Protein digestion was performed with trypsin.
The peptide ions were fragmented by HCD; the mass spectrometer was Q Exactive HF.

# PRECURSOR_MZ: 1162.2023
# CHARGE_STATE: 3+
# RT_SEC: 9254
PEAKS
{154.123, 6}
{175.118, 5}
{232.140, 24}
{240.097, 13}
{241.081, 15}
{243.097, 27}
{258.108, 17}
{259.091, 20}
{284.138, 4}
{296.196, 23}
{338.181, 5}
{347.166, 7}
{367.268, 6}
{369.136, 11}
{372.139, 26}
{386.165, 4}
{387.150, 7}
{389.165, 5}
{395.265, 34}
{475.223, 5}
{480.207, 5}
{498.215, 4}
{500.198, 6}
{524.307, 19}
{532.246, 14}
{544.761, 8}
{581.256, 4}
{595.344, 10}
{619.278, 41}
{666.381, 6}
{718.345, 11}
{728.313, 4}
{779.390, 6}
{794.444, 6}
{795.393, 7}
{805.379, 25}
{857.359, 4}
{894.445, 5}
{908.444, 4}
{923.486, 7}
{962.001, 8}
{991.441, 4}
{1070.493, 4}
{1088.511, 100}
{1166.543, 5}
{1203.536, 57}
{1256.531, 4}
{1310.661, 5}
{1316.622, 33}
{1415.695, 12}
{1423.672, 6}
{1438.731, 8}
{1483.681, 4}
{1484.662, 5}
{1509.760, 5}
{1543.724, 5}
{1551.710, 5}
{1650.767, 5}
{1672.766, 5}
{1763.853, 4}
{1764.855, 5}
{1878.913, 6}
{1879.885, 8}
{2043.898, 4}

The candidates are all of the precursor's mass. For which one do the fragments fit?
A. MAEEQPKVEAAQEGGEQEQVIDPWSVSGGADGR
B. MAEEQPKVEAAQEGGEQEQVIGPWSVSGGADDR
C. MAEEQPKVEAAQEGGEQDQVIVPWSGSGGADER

MAEEQPKVEAAQEGGEQEQVIDPWSVSGGADGR, choice A. Series b and y, matched ions: 13 for A, 7 for B and 4 for C.

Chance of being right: 99%
Ion assignments: y(11) 1088.511, y(12) 1203.536, y(7) 619.278, y(13) 1316.622, y(9) 805.379, y(2) 232.140, internal EE 259.091, internal EQ 258.108, internal EE-H2O 241.081, y(6) 532.246, internal EQ-H2O 240.097, y(14) 1415.695, y(8) 718.345, y(11) 2+ 544.761, y(3) 347.166, internal EEQ 387.150, b(11)-H2O 1166.543, y(1) 175.118, y(5) 475.223, y(11)-H2O 1070.493, internal QEQ 386.165, internal PW 284.138